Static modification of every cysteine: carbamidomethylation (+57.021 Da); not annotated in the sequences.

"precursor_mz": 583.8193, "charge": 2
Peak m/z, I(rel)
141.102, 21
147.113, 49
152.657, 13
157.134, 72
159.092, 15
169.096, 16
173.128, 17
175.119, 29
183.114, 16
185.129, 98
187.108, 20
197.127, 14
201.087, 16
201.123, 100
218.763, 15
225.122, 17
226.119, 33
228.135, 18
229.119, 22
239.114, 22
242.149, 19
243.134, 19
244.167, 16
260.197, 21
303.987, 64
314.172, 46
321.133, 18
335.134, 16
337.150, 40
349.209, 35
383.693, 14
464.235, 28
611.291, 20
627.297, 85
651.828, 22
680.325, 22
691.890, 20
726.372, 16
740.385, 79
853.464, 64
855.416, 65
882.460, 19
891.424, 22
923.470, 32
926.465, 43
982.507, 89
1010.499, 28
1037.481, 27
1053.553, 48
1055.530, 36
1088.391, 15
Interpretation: LAELLYDTTK
How sure: 0.99
Could also be: none in contention
PTMs: none
Elemental formula: C53H87N11O18
Calculated monoisotopic mass: 1165.6231 Da
Explained intensity: 44%
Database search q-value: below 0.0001
Order taken from the database: none
Marked peaks:
  147.113 y1
  157.134 a2
  185.129 b2
  201.087 internal AE
  225.122 internal EL-H2O
  243.134 internal EL
  314.172 b3
  349.209 y3
  464.235 y4
  627.297 y5
  740.385 y6
  853.464 y7
  982.507 y8
  1053.553 y9

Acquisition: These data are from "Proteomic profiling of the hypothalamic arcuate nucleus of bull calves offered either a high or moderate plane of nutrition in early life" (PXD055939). Sample: Bos taurus. The sample: material: hypothalamic arcuate nucleus. Cleavage enzyme: trypsin. Instrument = Q Exactive HF; fragmentation = HCD.